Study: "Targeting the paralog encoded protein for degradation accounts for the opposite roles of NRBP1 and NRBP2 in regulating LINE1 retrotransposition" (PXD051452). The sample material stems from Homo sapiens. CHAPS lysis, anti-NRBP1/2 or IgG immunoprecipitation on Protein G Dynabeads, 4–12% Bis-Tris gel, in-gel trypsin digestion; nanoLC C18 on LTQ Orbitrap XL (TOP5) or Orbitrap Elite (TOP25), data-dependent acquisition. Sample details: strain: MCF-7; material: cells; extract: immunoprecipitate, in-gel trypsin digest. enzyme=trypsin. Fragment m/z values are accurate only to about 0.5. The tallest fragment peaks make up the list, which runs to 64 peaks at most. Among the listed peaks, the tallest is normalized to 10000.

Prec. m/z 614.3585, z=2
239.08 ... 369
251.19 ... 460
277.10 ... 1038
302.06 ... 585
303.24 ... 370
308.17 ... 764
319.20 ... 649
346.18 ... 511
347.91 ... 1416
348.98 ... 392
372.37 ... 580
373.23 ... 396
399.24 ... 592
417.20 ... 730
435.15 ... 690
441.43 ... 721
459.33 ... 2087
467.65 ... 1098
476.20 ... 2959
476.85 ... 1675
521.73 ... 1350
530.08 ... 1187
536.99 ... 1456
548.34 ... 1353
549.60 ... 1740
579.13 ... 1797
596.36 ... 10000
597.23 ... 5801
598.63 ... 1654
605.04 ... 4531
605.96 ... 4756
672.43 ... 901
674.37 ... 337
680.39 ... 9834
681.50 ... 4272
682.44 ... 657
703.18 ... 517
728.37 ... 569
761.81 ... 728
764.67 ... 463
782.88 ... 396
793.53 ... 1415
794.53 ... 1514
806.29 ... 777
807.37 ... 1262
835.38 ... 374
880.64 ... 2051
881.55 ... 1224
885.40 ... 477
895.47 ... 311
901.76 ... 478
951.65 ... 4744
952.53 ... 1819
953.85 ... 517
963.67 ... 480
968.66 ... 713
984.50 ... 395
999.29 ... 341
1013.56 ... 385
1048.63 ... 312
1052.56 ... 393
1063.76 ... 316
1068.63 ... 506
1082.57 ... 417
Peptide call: YLASLPSHVLK
Match probability: 0.99
Alternatives: none close
Formula: C58H94N14O15; Cleavages seen: 5 of 10; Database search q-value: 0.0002; Taxon: Homo sapiens; Observed mass: 1226.702 Da
Assigned peaks: 277.10 = b2 | 417.20 = b4-H2O | 435.15 = b4 | 548.34 = b5 | 605.04 = precursor-H2O 2+ | 680.39 = y6 | 681.50 = y6 iso1 | 793.53 = y7 | 880.64 = y8 | 881.55 = y8 iso1 | 951.65 = y9 | 952.53 = y9 iso1 | 968.66 = b9 | 1063.76 = b10-H2O